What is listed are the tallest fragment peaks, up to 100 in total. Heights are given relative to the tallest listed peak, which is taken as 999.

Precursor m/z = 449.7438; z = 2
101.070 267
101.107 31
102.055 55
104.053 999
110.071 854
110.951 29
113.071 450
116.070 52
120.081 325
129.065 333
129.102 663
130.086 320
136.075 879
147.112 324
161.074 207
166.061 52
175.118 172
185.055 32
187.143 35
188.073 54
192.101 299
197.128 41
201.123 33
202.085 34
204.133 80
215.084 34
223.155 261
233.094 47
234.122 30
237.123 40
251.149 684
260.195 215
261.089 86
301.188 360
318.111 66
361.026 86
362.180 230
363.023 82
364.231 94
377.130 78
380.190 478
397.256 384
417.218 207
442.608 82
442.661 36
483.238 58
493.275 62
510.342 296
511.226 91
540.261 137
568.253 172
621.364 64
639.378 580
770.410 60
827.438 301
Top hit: AGMEIHLK
Confidence: secure
Modified residues: none
Elemental formula: C39H67N11O11S
Calculated mass: 897.4742 Da
Mass error: -1.3 ppm
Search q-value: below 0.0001
Neutral mass: 897.473 Da
Residues the ladder does not order: none
Fragment annotation:
- 101.070: a2
- 101.107: imm K
- 102.055: imm E
- 104.053: imm M
- 110.071: imm H
- 129.065: b2
- 129.102: y1-H2O
- 130.086: y1-NH3
- 147.112: y1
- 223.155: internal IH-CO
- 233.094: internal ME-CO
- 251.149: internal IH
- 260.195: y2
- 261.089: internal ME
- 318.111: internal GME
- 362.180: internal EIH-H2O
- 364.231: internal IHL
- 380.190: internal EIH
- 397.256: y3
- 493.275: internal EIHL
- 510.342: y4
- 621.364: y5-H2O
- 639.378: y5
- 770.410: y6
- 827.438: y7

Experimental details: Conditions of this sample: material: cell pellet. The proteins had been digested by trypsin. Tandem mass spectra were obtained on Q Exactive.